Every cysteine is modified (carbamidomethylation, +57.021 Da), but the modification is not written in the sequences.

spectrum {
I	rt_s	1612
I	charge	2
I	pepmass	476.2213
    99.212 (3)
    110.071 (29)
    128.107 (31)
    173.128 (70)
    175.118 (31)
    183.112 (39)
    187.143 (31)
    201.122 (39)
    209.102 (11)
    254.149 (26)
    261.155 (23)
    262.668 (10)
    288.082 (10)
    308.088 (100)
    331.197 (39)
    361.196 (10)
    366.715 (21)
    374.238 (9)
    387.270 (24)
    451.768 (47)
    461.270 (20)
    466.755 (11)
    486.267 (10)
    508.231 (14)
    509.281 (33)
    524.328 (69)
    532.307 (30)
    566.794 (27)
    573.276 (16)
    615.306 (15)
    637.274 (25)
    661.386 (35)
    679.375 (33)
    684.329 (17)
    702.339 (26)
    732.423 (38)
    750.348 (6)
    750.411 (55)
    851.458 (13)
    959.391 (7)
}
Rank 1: GGSLEM(+15.99)WR (90%)
Mods: oxidation on M6 | Mass error: +0.0 ppm | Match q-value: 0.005
Matched peaks: 175.118 [y(1)+]; 361.196 [y(2)+]; 508.231 [y(3)+]; 573.276 [y(4)-CH4SO+]; 637.274 [y(4)+]
Likely co-fragmented peptide: VTAFASLNK, charge 2, m/z 475.77; its peaks: 201.122 [b(2)+]; 261.155 [y(2)+]; 374.238 [y(3)+]; 461.270 [y(4)+]; 532.307 [y(5)+]; 679.375 [y(6)+]; 750.411 [y(7)+]; 851.458 [y(8)+]

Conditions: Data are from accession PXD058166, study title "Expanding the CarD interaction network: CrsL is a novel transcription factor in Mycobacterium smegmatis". Sample source (organism): Mycolicibacterium smegmatis. Conditions of this sample: material: cells; genotype: ApeB-FLAG; treatment: anhydrotetracycline induction; dose: 10 ng/mL anhydrotetracycline; time: stationary phase (24 h); medium: Middlebrook 7H9 with 0.2% glycerol and 0.05% Tween 80; extract: anti-FLAG immunoprecipitation eluate. enzyme=trypsin. Instrument: Orbitrap Fusion Lumos; fragmentation: HCD.